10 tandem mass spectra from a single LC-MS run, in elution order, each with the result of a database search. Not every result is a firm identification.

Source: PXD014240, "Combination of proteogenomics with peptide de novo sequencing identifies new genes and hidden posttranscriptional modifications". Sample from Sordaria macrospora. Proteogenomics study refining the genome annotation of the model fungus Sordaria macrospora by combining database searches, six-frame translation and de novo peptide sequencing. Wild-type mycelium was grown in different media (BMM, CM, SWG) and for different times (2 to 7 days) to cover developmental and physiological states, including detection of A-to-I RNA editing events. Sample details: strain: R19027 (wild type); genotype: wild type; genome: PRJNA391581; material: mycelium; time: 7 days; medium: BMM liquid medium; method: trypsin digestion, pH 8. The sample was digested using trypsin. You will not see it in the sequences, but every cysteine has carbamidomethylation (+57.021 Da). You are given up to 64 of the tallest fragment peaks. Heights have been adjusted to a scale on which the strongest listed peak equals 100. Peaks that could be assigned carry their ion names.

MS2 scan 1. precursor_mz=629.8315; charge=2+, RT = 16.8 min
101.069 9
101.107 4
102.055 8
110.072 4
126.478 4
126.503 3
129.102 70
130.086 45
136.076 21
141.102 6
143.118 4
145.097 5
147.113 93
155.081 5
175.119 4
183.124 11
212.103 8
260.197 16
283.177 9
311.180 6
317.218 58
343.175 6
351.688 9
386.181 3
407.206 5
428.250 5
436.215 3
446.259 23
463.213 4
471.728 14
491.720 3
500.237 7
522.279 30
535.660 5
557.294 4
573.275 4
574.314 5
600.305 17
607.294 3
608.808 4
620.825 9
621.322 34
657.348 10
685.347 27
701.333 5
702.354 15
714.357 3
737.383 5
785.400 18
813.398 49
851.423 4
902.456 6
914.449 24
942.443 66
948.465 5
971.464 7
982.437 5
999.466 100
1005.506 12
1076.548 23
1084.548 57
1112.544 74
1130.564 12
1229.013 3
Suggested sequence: unassigned

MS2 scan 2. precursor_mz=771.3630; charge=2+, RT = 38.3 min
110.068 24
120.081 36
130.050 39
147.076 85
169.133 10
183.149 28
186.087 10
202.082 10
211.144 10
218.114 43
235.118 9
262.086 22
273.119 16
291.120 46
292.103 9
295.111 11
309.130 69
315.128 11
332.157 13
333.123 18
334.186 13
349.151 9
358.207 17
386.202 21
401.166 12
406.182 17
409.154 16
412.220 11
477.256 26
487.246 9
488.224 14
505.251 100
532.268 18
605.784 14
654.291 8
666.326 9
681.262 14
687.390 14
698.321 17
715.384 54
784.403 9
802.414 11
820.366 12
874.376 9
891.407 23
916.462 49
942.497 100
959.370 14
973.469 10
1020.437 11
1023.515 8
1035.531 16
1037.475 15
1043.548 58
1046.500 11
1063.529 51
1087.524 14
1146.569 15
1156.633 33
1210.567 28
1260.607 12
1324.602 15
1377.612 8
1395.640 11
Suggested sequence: no confident match
Several fragments fit a peptide of similar m/z: ASNIITPAAAPVSSSR/2 at m/z 771.42, with 273.119 = b3, 386.202 = b4, 942.497 = y10, 1043.548 = y11, 1156.633 = y12

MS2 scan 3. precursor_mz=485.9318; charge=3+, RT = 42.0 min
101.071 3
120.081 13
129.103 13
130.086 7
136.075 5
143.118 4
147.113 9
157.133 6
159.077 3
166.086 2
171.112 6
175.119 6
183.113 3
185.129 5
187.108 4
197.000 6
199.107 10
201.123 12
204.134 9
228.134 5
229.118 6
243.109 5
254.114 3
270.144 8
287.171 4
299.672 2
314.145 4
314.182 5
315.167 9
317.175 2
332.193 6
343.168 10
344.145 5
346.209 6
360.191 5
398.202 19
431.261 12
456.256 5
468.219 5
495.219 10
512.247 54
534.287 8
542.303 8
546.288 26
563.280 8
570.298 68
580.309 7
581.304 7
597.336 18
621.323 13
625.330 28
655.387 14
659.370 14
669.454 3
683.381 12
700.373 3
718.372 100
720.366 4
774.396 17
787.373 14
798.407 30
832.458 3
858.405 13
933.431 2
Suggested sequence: not identified
Several fragments fit a peptide of similar m/z: RGELGGLDLDVQGK/3 at m/z 486.26, with 147.113 = y1, 204.134 = y2, 332.193 = y3, 431.261 = y4, 456.256 = b4, 546.288 = y5, 570.298 = b6, 659.370 = y6, 683.381 = b7, 774.396 = y7, 798.407 = b8

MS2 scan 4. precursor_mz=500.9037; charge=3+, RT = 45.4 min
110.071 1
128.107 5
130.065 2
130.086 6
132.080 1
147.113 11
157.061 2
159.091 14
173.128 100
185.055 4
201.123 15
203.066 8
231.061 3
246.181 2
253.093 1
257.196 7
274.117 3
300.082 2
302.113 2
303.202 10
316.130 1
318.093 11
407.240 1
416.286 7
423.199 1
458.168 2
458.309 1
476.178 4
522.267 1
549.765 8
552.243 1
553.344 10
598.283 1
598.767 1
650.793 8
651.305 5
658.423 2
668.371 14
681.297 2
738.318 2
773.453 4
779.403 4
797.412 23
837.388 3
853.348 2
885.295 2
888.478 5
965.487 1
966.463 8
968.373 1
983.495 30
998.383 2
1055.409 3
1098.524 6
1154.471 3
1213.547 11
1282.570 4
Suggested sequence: none found
Several fragments fit a peptide of similar m/z: SLSNDWEDHLGVK/3 at m/z 500.58, with 147.113 = y1, 201.123 = b2, 246.181 = y2, 303.202 = y3, 416.286 = y4, 553.344 = y5, 668.371 = y6, 797.412 = y7, 983.495 = y8, 1098.524 = y9

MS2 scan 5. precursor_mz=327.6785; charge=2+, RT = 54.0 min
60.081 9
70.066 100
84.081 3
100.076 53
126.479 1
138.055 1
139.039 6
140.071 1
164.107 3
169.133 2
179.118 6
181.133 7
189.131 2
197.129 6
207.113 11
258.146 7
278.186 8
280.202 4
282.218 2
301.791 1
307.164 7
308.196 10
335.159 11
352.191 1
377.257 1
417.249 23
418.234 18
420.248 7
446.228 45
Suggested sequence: unknown

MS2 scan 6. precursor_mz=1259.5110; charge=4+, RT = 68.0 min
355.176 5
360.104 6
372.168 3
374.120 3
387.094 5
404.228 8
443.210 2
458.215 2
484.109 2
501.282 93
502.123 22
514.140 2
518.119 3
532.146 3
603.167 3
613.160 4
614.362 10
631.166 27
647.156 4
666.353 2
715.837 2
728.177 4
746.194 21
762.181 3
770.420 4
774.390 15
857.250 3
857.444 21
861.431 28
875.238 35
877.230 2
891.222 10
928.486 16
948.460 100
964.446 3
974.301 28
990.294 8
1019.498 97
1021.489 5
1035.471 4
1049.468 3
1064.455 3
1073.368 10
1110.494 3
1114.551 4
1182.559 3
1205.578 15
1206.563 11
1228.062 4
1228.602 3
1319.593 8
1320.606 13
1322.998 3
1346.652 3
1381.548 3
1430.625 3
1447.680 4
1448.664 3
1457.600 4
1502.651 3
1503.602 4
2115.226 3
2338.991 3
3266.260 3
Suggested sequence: none found

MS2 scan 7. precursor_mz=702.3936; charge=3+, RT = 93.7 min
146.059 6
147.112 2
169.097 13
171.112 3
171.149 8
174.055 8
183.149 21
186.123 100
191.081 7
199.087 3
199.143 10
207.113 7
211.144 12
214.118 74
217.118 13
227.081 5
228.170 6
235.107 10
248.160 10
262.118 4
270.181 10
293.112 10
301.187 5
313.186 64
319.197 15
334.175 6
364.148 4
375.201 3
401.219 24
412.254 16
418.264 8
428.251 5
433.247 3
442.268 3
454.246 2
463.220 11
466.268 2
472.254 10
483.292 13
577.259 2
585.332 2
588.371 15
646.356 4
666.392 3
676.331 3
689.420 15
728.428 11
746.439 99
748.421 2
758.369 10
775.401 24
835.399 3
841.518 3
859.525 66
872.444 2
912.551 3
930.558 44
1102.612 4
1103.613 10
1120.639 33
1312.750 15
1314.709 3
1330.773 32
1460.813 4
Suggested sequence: unidentified

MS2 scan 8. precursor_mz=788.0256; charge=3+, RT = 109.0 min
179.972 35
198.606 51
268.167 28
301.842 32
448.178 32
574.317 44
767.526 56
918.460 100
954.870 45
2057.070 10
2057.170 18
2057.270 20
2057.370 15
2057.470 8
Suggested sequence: unknown

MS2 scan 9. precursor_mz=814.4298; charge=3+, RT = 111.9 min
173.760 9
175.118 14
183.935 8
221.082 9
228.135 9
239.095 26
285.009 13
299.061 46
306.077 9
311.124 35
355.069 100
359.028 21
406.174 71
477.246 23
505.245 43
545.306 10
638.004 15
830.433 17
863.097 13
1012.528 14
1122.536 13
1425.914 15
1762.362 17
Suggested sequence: no confident match

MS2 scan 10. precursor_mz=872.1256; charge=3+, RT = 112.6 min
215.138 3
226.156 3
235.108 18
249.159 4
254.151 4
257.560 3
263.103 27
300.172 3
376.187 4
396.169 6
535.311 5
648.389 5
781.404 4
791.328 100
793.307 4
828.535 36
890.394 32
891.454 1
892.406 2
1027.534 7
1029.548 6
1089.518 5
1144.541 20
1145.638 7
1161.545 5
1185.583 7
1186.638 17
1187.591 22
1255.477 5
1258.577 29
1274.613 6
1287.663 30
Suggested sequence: unidentified